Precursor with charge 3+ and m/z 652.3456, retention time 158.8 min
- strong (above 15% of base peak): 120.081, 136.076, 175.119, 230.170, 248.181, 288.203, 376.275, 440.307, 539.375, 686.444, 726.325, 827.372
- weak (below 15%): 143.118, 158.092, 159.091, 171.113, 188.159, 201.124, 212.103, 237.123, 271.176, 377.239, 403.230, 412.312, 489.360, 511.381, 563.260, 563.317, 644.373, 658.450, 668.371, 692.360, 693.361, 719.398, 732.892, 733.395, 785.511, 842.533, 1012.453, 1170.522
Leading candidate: [TMT6plex]-PIVFVGTGQTYC[Carbamidomethyl]DLR
Confidence: 99%
Mods: a TMT 6/10/11-plex tag on the N-terminus and carbamidomethylation on C12
Elemental formula: C85[13C]4H140N21[15N]O25S
Intensity explained: 68%
Bond coverage: 12 of 14
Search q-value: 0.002
Protein's organism: Homo sapiens
Precursor neutral mass: 1954.015 Da
Annotation:
- y(1), 175.119
- y(2), 288.203
- y(3), 403.230
- y(4), 563.260
- y(5), 726.325
- y(6), 827.372
- y(8), 1012.453
- y(10), 1170.522
- b(2), 440.307
- b(3), 539.375
- b(4), 686.444
- b(5), 785.511
- b(6), 842.533
- y(1)-NH3, 158.092
- y(2)-NH3, 271.176
- a(2), 412.312
- a(3), 511.381
- a(4), 658.450
- Imm-F, 120.081
- Imm-Y, 136.076
- tag ion, 230.170

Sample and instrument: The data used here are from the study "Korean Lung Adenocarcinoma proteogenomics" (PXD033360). The sample under study is from Homo sapiens. Sample details: material: lung tissue; clinical group: never-smoker lung adenocarcinoma without EGFR or ALK alteration; extract: tryptic peptides, high-pH reversed-phase fraction, global proteome; fraction: 23. The protease here was trypsin. MS instrument: Q Exactive | fragmentation: HCD.